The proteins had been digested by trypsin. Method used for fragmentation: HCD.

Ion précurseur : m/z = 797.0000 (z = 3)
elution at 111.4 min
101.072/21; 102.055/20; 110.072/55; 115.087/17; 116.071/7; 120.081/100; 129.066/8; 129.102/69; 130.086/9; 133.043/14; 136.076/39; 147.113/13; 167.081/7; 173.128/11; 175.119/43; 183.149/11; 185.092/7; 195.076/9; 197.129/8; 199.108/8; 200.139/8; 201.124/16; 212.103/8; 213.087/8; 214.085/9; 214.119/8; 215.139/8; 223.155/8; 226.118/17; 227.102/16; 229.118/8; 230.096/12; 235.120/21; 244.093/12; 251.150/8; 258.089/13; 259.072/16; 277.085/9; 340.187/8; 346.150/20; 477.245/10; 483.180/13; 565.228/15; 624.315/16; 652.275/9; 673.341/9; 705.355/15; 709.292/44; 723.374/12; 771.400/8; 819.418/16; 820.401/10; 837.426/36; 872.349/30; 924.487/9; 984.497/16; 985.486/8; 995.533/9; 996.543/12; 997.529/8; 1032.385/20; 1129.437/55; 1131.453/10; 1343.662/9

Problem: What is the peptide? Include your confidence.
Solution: HPEIFVNFM(+15.99)EPC(+57.02)YGSC(+57.02)TER, 90%

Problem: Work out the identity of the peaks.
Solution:
- immonium E, 102.055
- immonium H, 110.072
- immonium F, 120.081
- immonium C(cam), 133.043
- immonium Y, 136.076
- y1+, 175.119
- internal PE-CO, 199.108
- internal VN, 214.119
- internal PE, 227.102
- internal PC(+57.02)-CO, 230.096
- b2+, 235.120
- internal PC(+57.02), 258.089
- internal M(+15.99)E-H2O, 259.072
- internal M(+15.99)E, 277.085
- internal PEI, 340.187
- b3-H2O+, 346.150
- b4+, 477.245
- y9++, 565.228
- b5+, 624.315
- y5+, 652.275
- y6+, 709.292
- b6+, 723.374
- b7-H2O+, 819.418
- b7-NH3+, 820.401
- b7+, 837.426
- y7+, 872.349
- b8+, 984.497
- y8+, 1032.385
- y9+, 1129.437

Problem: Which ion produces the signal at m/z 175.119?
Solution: The ion y1+ gives the peak at m/z 175.119; it corresponds to the last residue (R), charge 1+.

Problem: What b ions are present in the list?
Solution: b2, b4, b5, b6, b7 and b8.

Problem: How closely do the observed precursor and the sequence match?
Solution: theoretical_mz=797.0064; error=-8.0 ppm.